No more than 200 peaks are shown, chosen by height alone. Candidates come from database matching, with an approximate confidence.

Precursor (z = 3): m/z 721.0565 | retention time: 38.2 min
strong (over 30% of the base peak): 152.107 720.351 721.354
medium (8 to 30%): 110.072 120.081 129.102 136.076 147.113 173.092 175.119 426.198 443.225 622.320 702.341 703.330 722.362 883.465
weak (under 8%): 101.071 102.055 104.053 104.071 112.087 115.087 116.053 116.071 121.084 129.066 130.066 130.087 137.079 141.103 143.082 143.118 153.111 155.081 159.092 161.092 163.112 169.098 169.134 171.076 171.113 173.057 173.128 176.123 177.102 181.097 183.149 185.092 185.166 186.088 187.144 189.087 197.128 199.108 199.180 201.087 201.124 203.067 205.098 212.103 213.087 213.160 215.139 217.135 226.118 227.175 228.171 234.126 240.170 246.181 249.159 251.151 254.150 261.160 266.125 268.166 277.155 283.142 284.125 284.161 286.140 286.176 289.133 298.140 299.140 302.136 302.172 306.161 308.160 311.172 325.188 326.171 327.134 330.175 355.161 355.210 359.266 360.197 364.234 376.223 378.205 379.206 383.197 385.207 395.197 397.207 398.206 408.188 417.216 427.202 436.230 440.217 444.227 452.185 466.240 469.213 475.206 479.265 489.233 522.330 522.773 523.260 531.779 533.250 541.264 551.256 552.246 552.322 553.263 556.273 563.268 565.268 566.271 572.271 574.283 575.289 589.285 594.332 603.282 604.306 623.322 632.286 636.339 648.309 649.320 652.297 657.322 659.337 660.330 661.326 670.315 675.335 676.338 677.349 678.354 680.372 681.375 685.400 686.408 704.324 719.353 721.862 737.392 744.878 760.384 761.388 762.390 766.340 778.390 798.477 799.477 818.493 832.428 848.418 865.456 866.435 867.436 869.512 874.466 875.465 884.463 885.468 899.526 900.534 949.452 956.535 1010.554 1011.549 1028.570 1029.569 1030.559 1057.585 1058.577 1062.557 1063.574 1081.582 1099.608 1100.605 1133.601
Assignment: STLIHQGEK(cr)AETLYYIVK (prob. 99%)
Modifications: crotonylation on K9
Molecular formula: C100H157N23O30
Calculated monoisotopic mass: 2160.1467 Da
Error: +0.5 ppm
Matched intensity: 23%
Bond coverage: 15 of 17
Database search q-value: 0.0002
Order taken from the database: S1-T2, I4-H5
Fragment ions: 101.07 (imm(Q)), 102.06 (imm(E)), 110.07 (imm(H)), 129.10 (y1-H2O+), 130.09 (y1-NH3+), 136.08 (imm(Y)), 137.08 (imm(Y) isotope), 147.11 (y1+), 161.09 (a2+), 171.08 (b2-H2O+), 189.09 (b2+), 228.17 (y2-H2O+), 246.18 (y2+), 284.13 (int(AET-H2O)), 284.16 (b3-H2O+), 302.14 (int(AET)), 302.17 (b3+), 359.27 (y3+), 360.20 (b7-H2O++), 364.23 (int(LIH)), 376.22 (int(YIV)), 378.21 (int(TLY)), 379.21 (int(TLY) isotope), 383.20 (int(GEK(cr))), 397.21 (int(EK(cr)A)), 436.23 (int(IHQG)), 440.22 (int(LYY)), 522.33 (y4+), 522.77 (b9-H2O++), 531.78 (b9++), 541.26 (int(TLYY)), 552.32 (b5+), 680.37 (b6+), 681.38 (b6+ isotope), 685.40 (y5+), 686.41 (y5+ isotope), 737.39 (b7+), 798.48 (y6+), 799.48 (y6+ isotope), 848.42 (b8-H2O+), 865.46 (y14-NH3++), 866.44 (b8+), 867.44 (b8+ isotope), 899.53 (y7+), 900.53 (y7+ isotope), 1010.55 (y8-H2O+), 1011.55 (y8-H2O+ isotope), 1028.57 (y8+), 1029.57 (y8+ isotope), 1062.56 (b9+), 1081.58 (y9-H2O+), 1099.61 (y9+), 1100.61 (y9+ isotope), 1133.60 (b10+)

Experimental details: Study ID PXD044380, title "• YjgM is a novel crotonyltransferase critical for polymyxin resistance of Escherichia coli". Origin (species): Escherichia coli. Sample details: material: whole-cell protein; genotype: wild type; extract: crotonyl-lysine peptide enrichment. Proteolysis was carried out with trypsin. Instrument = Q Exactive; fragmentation = HCD.